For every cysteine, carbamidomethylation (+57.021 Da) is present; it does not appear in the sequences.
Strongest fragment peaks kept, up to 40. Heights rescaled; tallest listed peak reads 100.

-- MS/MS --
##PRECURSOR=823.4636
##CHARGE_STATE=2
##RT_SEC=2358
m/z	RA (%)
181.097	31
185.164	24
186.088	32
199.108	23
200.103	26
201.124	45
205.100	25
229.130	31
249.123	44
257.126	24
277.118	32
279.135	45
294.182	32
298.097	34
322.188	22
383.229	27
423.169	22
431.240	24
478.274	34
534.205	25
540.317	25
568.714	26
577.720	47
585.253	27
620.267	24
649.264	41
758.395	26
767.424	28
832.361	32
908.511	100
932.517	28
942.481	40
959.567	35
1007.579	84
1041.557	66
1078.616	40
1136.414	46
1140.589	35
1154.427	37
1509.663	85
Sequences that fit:
  AGGAPTLAVGIAHVFHK (0.90)
PTMs: none | Formula: C76H120N22O19 | Monoisotopic mass: 1644.9100 Da | Precursor error: +1.6 ppm | Measured neutral mass: 1644.913 Da | Order taken from the database: A1-G3, P5-L7, V9-I11, A12-V14, F15-K17
Explained peaks: 186.09 b3 | 229.13 a4 | 257.13 b4 | 322.19 int IAH | 383.23 int APTL | 431.24 y3 | 908.51 b11 | 1007.58 y9 | 1078.62 y10

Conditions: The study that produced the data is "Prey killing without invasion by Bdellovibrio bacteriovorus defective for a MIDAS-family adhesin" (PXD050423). Experimental condition: organism: Escherichia coli prey with Bdellovibrio bacteriovorus predator; strain: B. bacteriovorus HD100 Δbd0875 on E. coli S17-1; material: empty bdelloplasts enriched by Percoll gradient; genotype: predator deletion of bd0875 (MIDAS adhesin). Enzymatic digestion was performed using trypsin. Fragment spectra were generated by HCD and measured on Q Exactive.